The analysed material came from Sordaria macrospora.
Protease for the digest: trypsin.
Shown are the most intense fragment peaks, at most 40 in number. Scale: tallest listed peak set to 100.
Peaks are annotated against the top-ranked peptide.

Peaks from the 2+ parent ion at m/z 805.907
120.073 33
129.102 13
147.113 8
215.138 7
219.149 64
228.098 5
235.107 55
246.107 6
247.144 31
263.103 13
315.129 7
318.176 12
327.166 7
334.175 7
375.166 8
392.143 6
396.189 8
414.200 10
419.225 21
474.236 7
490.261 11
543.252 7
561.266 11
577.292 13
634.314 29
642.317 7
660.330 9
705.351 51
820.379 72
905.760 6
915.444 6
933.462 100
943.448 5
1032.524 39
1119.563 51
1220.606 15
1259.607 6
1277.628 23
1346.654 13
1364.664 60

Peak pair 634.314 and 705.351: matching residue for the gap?
Delta = 71.037; match: alanine (A) (residue mass 71.037).

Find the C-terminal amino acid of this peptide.
The residue is lysine (K).

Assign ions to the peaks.
933.462: y10, 820.379: y9, 219.149: a2, 1364.664: y15, 235.107: int FS, 705.351: y8, 1119.563: y12, 1032.524: y11, 247.144: b2, 634.314: y7, 1277.628: y14, 419.225: y4, 1220.606: y13, 1346.654: y15-H2O, 129.102: y1-H2O, 577.292: y6, 318.176: y3, 561.266: b6-H2O, 490.261: y5, 660.330: b7-H2O, 147.113: y1, 334.175: b3, 474.236: b5-H2O, 246.107: int SGT, 915.444: y10-H2O, 228.098: int SGT-H2O

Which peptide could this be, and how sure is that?
#1 VFSGTSVLDAGSATGNK	very strong, 99%

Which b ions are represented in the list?
b2 and b3.

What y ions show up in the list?
y1, y3, y4, y5, y6, y7, y8, y9, y10, y11, y12, y13, y14 and y15.